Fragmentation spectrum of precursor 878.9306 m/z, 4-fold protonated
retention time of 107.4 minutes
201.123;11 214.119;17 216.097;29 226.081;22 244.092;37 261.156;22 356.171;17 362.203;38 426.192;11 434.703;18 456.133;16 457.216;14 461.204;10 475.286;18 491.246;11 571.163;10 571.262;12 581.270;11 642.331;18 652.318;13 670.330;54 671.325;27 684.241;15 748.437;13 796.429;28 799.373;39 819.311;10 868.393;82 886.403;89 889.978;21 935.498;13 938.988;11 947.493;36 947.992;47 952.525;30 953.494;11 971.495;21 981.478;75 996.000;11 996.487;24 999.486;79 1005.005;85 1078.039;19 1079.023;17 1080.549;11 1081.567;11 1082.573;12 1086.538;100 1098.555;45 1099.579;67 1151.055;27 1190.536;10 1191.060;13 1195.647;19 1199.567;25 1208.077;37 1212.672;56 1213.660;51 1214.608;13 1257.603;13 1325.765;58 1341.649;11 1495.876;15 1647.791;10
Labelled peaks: internal SL at 201.123, internal NV at 214.119, internal TN at 216.097, internal NE-H2O at 226.081, internal NE at 244.092, y2 at 261.156, b3 at 356.171, y3 at 362.203, b8-H2O++ at 434.703, b4 at 457.216, y4 at 475.286, b9-H2O++ at 491.246, b5 at 571.262, a6 at 642.331, b6-H2O at 652.318, b6 at 670.330, b12++ at 671.325, y13++ at 748.437, y7 at 796.429, b7 at 799.373, b8-H2O at 868.393, b8 at 886.403, y16++ at 889.978, y8-NH3 at 935.498, y17-NH3++ at 938.988, y17++ at 947.493, y17++ 13C at 947.992, y8 at 952.525, a9 at 971.495, y26+++ at 981.478, y18-H2O++ at 996.000, y18-NH3++ at 996.487, b9 at 999.486, y18++ at 1005.005, b10-H2O at 1080.549, y9-NH3 at 1082.573, y19++ at 1086.538, b10 at 1098.555, y20++ at 1151.055, y10-NH3 at 1195.647, y21-NH3++ at 1199.567, y21++ at 1208.077, y10 at 1212.672, y22++ at 1257.603, y11 at 1325.765, b12 at 1341.649, y13 at 1495.876, y29++ at 1647.791
Proposed sequence: FAHTNVESLVNEYDDN(-17.03)GEGIILFRPSHLTNK
P(correct): 70%

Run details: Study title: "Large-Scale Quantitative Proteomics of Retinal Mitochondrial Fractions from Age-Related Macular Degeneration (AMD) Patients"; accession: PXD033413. The sample material stems from Homo sapiens. The sample: material: retinal pigment epithelium, organelle-enriched fraction; clinical group: early AMD (Minnesota Grading System stage 2). Protease for the digest: trypsin. The spectra were recorded on Orbitrap Fusion Lumos.